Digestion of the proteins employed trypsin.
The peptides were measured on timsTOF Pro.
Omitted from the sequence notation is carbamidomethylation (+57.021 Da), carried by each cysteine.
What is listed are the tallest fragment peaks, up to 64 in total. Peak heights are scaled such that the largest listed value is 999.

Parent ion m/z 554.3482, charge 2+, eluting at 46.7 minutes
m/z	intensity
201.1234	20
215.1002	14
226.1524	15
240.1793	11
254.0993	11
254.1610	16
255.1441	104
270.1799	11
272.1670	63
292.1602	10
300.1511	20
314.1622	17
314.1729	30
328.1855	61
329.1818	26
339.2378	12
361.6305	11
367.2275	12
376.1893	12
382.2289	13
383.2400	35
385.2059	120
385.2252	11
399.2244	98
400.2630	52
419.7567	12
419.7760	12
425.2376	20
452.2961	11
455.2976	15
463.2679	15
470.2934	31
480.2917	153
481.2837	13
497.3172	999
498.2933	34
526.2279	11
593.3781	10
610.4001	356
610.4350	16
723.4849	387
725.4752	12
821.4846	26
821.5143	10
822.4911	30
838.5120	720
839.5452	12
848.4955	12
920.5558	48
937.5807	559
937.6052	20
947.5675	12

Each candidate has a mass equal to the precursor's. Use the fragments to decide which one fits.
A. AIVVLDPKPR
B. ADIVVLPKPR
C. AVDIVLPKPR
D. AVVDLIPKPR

D.

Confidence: almost certain
Peak identities: 215.1002 is internal-VD | 226.1524 is internal-PK | 254.1610 is y2-H2O | 255.1441 is y2-NH3 | 270.1799 is b3 | 272.1670 is y2 | 328.1855 is internal-VDL | 339.2378 is internal-IPK | 383.2400 is y3-NH3 | 385.2059 is b4 | 400.2630 is y3 | 419.7567 is y7++ | 470.2934 is a5 | 480.2917 is y4-NH3 | 497.3172 is y4 | 498.2933 is b5 | 593.3781 is y5-NH3 | 610.4001 is y5 | 723.4849 is y6 | 821.4846 is y7-NH3 | 838.5120 is y7 | 920.5558 is y8-NH3 | 937.5807 is y8